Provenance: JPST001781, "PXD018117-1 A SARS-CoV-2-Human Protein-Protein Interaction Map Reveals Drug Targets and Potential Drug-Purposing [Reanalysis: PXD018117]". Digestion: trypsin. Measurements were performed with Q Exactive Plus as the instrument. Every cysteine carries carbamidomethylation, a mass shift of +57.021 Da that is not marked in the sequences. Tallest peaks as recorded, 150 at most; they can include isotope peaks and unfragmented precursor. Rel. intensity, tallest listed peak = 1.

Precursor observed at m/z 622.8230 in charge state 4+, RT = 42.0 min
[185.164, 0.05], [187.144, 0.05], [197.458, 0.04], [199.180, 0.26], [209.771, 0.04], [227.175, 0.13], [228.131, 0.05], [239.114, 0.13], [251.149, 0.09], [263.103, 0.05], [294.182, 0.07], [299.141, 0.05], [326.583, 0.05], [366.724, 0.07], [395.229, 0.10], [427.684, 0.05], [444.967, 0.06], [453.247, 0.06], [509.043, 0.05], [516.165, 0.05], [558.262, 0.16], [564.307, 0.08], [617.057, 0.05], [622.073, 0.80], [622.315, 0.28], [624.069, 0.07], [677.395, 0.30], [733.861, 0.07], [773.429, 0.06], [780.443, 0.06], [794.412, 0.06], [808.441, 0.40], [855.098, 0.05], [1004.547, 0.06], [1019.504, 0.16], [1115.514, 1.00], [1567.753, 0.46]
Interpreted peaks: 1115.51 y10 | 1567.75 y14 | 808.44 b7 | 677.40 b6 | 199.18 a2 | 558.26 y10(2+) | 227.18 b2 | 239.11 int TH | 395.23 y3 | 251.15 int LH | 733.86 y13(2+) | 294.18 y2 | 1004.55 b9-H2O | 453.25 int TITH | 780.44 a7
Match: LLLHAEMLTITHPAYGNSMTFK, probability 0.90
Chemical formula: C113H178N28O31S2; Precursor mass error: -1.0 ppm; Share of listed intensity explained: 60%; Cleavages seen: 8 of 21; Order not fixed by the main ion series: L3-E6, I10-H12, P13-M19, F21-K22